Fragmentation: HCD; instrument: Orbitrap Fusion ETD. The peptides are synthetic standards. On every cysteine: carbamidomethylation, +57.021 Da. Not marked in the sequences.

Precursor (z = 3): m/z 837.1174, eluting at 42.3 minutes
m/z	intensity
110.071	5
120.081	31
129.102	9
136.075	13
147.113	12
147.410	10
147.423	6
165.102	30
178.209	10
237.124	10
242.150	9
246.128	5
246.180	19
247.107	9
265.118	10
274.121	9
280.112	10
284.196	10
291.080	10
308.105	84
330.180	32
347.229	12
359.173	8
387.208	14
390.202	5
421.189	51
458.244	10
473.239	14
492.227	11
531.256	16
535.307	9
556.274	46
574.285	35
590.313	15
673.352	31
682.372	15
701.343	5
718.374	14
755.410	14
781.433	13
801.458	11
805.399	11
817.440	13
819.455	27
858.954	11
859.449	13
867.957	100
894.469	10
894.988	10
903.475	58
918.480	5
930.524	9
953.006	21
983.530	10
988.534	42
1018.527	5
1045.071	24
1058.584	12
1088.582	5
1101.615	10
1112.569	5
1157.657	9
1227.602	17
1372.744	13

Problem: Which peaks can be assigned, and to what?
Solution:
mz,ion
147.113,y1
246.180,y2
590.313,y6
718.374,y7
817.440,y8
930.524,y9
1058.584,y10
1157.657,y11
1372.744,y13
755.410,y14^2
867.957,y17^2
903.475,y18^2
953.006,y19^2
988.534,y20^2
1045.071,y21^2
1101.615,y22^2
308.105,b2
421.189,b3
129.102,y1-H2O
701.343,y7-NH3
858.954,y17-H2O^2
859.449,y17-NH3^2
894.469,y18-H2O^2
280.112,a2
242.150,internal QL
246.128,internal CL-CO
274.121,internal CL
284.196,internal LAV
387.208,internal CLL
458.244,internal CLLA
110.071,imm H
120.081,imm F

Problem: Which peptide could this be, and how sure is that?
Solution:
1. FCLLAVAPGAHSQVQLVQSGAEVK (0.90)

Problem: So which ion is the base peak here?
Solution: Peak at m/z 867.957, assigned y17^2: the last 17 residues (PGAHSQVQLVQSGAEVK), charge 2+.